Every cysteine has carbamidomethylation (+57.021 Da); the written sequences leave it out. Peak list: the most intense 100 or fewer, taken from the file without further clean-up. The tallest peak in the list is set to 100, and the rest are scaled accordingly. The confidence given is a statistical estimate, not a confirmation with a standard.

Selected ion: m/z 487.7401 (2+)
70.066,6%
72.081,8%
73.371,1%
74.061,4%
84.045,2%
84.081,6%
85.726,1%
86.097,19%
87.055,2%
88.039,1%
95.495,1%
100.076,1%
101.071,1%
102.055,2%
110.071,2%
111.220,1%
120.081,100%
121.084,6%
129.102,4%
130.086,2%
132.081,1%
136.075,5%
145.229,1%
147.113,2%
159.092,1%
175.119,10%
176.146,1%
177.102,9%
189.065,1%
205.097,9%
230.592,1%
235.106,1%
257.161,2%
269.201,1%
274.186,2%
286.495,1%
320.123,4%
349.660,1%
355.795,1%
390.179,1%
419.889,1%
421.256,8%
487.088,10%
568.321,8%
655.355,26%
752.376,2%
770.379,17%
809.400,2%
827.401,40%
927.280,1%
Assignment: FGDSFFVR
Assignment confidence: 0.99
Monoisotopic mass: 973.4658 Da; Precursor error: -0.1 ppm; Cleavages seen: 7 of 7; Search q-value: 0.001; Source protein: YaiO beta-barrel domain-containing protein (Fjoh_3923, A5FCY8); Species: Flavobacterium johnsoniae; Stretches of unproven order: none
Matched peaks:
175.12	y1+
274.19	y2+
421.26	y3+
568.32	y4+
655.36	y5+
770.38	y6+
827.40	y7+
205.10	b2+
320.12	b3+
257.16	y2-NH3+
752.38	y6-H2O+
177.10	a2+
235.11	int(SF)
72.08	immonium V
88.04	immonium D
120.08	immonium F
121.08	immonium F 13C

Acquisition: The biological source of the sample is Flavobacterium johnsoniae. Sample conditions: strain: CJ1827 (streptomycin-resistant derivative of ATCC 17061); material: cell lysate; medium: Casitone Yeast Extract (CYE); extract: anti-GFP co-immunoprecipitation after DSSO cross-linking. Digestion of the proteins employed trypsin. Which instrument? Q Exactive Plus. These are deconvoluted peaks, so an ion of higher charge, the precursor included, can appear at its 1+ m/z.